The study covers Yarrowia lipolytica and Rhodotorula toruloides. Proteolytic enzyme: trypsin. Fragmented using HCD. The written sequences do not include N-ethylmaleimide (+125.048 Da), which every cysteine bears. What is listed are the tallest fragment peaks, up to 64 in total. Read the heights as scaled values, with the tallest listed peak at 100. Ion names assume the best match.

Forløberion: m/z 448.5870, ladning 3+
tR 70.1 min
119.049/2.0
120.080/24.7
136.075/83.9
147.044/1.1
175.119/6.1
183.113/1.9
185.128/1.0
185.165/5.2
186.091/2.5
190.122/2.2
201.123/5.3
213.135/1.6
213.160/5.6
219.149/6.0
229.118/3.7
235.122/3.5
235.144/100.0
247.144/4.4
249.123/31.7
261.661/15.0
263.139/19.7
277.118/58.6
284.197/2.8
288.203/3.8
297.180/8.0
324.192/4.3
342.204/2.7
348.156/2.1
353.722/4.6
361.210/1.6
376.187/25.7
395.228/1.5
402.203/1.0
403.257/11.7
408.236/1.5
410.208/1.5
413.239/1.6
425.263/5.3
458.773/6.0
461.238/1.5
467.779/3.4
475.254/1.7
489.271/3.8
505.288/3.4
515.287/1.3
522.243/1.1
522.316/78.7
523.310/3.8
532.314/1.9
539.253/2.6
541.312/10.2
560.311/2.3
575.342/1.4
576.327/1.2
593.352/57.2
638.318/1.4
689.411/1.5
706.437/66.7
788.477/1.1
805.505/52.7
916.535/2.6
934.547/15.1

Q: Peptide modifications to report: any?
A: No modifications to list.

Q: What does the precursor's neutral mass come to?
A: It comes to 1342.739 Da, via (m/z − 1.00728) × 3.

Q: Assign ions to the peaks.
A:
a2 235.144
imm Y 136.075
y4 522.316
y6 706.437
int FE 277.118
y5 593.352
y7 805.505
int FE-CO 249.123
int VFE 376.187
imm F 120.080
b2 263.139
y8 934.547
y4(2+) 261.661
y7(2+) 403.257
y9(2+) 541.312
y5(2+) 297.180
y1 175.119
int VF-CO 219.149
y8-H2O(2+) 458.773
int VL 213.160
int EV-CO 201.123
y3 425.263
int VL-CO 185.165
y6(2+) 353.722
int VF 247.144
int EVL-H2O 324.192
y2 288.203
int FEVL 489.271
int EV 229.118
y4-NH3 505.288
y8(2+) 467.779
int VLA 284.197
int EVL 342.204
b4 539.253
y8-H2O 916.535
int VFEV 475.254
int EVLA 413.239
y9(3+) 361.210
y3(2+) 213.135
y6-NH3 689.411
y3-NH3 408.236
b3 410.208
b5 638.318
y5-NH3 576.327
y7-NH3 788.477
int LA 185.128

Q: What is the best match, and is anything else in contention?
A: YVFEVLAPHLR (confidence 0.99)